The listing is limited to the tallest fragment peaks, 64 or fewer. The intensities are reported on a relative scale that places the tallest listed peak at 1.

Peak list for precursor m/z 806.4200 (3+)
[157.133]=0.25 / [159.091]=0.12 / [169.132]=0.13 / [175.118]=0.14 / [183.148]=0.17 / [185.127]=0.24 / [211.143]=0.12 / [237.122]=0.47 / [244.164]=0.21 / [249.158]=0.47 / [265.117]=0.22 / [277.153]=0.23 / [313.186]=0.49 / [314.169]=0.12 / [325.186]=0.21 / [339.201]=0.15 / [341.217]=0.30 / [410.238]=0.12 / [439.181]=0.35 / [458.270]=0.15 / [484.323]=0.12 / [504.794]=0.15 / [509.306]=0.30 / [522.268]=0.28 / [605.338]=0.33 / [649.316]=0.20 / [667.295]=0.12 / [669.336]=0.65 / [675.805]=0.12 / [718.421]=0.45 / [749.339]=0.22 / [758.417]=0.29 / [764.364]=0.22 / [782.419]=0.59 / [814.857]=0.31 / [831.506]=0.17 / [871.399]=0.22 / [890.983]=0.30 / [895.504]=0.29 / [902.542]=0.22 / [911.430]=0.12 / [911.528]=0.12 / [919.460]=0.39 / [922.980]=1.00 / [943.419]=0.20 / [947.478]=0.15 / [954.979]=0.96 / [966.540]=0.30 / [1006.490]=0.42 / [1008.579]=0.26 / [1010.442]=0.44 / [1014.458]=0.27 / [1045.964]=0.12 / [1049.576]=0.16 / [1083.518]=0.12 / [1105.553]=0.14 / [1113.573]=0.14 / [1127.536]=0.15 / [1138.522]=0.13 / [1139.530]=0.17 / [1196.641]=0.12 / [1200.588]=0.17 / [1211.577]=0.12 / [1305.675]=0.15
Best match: ALQPVPPDEPLFM[Oxidation]ALLFSM[Oxidation]LR 0.99
Modifications: oxidation on M13 and oxidation on M19
Chemical formula: C112H177N25O30S2
Intensity explained: 51%
Bond coverage: 12 of 20
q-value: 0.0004
Measured neutral mass: 2416.238 Da
Order not fixed by the main ion series: A1-L2, P6-E9, P10-F12, S18-L20
Peak assignments: a2 157.133; y1 175.118; b2 185.127; b3 313.186; internal QPV 325.186; internal LQP 339.201; b4 410.238; internal PPDE 439.181; y4-CH4SO 458.270; b5 509.306; y4 522.268; y5-CH4SO 605.338; internal PPDEPL 649.316; y5 669.336; y6-CH4SO 718.421; y6 782.419; y7-CH4SO 831.506; y7 895.504; y8-CH4SO 902.542; y16-CH4SO^2 922.980; b9 947.478; y16^2 954.979; y8 966.540; y9-CH4SO 1049.576; y9 1113.573; y10-CH4SO 1196.641

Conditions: Protease: trypsin. MS instrument: Orbitrap Fusion Lumos | fragmentation: HCD.